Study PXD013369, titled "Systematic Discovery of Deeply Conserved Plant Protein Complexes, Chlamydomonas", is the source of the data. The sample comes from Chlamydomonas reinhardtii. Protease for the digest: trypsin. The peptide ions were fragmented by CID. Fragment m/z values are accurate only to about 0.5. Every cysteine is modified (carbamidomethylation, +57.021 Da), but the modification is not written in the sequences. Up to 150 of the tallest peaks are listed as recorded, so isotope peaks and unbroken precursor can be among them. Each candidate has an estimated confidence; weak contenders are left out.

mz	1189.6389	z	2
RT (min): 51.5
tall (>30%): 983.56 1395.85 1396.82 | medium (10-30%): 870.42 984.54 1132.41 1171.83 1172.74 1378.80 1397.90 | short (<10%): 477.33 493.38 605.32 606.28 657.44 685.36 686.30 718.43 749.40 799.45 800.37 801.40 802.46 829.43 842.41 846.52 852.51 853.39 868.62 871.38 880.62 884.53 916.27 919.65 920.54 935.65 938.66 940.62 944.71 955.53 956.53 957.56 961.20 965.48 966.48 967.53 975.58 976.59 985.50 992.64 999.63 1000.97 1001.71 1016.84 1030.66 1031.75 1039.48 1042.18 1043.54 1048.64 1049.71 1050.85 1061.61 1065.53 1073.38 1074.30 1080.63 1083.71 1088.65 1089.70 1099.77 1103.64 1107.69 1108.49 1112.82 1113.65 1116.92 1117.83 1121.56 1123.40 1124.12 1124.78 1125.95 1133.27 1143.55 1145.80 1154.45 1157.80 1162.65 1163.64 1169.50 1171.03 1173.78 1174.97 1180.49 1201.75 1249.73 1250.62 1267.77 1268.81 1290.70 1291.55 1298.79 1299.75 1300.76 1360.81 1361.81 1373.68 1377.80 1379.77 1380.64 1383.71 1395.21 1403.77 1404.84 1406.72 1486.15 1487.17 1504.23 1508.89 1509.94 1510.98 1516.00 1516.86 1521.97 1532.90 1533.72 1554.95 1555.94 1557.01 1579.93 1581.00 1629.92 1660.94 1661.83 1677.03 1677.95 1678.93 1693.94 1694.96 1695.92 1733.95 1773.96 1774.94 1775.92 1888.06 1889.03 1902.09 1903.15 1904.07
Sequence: DYVLGHNALPPLLEQLKENSK (confidence 99%)
Modified residues: none
Elemental formula: C107H172N28O33
Calculated mass: 2377.2642 Da
Bonds covered: 12 of 20
Taxon: Chlamydomonas reinhardtii
Precursor neutral mass: 2377.263 Da
Order not fixed by the main ion series: Y2-H6, P11-L12, E18-K21
Ions assigned: [(685.36, "b6"), (686.30, "b6 isotope"), (799.45, "b7"), (800.37, "b7 isotope"), (829.43, "y7-NH3"), (846.52, "y7"), (852.51, "b8-H2O"), (853.39, "b8-NH3"), (870.42, "b8"), (871.38, "b8 isotope"), (955.53, "a9"), (965.48, "b9-H2O"), (966.48, "b9-NH3"), (967.53, "b9-NH3 isotope"), (975.58, "y8"), (976.59, "y8 isotope"), (983.56, "b9"), (984.54, "b9 isotope"), (1080.63, "b10"), (1088.65, "y9"), (1089.70, "y9 isotope"), (1132.41, "y20 2+"), (1298.79, "y11"), (1299.75, "y11 isotope"), (1377.80, "y12-H2O"), (1378.80, "y12-NH3"), (1379.77, "y12-NH3 isotope"), (1395.85, "y12"), (1396.82, "y12 isotope"), (1403.77, "b13"), (1404.84, "b13 isotope"), (1508.89, "y13"), (1509.94, "y13 isotope"), (1532.90, "b14"), (1533.72, "b14 isotope"), (1579.93, "y14"), (1581.00, "y14 isotope"), (1660.94, "b15"), (1661.83, "b15 isotope"), (1677.03, "y15-NH3"), (1677.95, "y15-NH3 isotope"), (1693.94, "y15"), (1694.96, "y15 isotope"), (1773.96, "b16"), (1774.94, "b16 isotope"), (1902.09, "b17"), (1903.15, "b17 isotope")]